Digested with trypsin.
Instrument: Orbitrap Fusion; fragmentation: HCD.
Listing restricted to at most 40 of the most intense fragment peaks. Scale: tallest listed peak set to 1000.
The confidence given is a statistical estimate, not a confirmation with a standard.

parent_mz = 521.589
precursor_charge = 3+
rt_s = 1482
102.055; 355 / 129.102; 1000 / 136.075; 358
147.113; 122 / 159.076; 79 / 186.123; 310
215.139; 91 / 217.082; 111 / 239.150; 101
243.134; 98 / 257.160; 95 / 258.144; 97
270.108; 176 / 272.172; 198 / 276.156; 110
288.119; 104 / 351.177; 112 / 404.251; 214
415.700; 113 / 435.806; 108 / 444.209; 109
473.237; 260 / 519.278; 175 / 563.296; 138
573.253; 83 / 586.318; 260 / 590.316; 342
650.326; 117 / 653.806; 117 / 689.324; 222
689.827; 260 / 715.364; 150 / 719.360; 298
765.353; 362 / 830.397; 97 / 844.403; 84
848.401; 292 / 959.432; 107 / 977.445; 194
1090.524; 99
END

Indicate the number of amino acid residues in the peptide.
14 residues in total.

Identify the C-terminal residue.
K (lysine).

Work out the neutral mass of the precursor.
From (m/z − 1.00728) × 3 we get 1561.745 Da.

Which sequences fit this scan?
{"GKASELEEEADKEK": 0.99}

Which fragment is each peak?
y(1) = 147.113 | y(2) = 276.156 | y(3) = 404.251 | y(4) = 519.278 | y(5) = 590.316 | y(6) = 719.360 | y(7) = 848.401 | y(8) = 977.445 | y(9) = 1090.524 | y(11)++ = 653.806 | y(12)++ = 689.324 | b(2) = 186.123 | b(3) = 257.160 | b(5) = 473.237 | b(6) = 586.318 | b(7) = 715.364 | b(8) = 844.403 | y(1)-H2O = 129.102 | y(2)-H2O = 258.144 | y(6)-H2O++ = 351.177 | y(7)-H2O = 830.397 | y(7)-H2O++ = 415.700 | y(8)-H2O = 959.432 | b(3)-H2O = 239.150 | internal AS = 159.076 | internal EL-CO = 215.139 | internal SE = 217.082 | internal EL = 243.134 | internal ASE-H2O = 270.108 | internal ASE = 288.119 | internal EADK = 444.209 | immonium E = 102.055 | y(12)++ iso1 = 689.827

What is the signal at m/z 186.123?
The signal at m/z 186.123 corresponds to b(2), namely the first 2 residues (GK), charge 1+.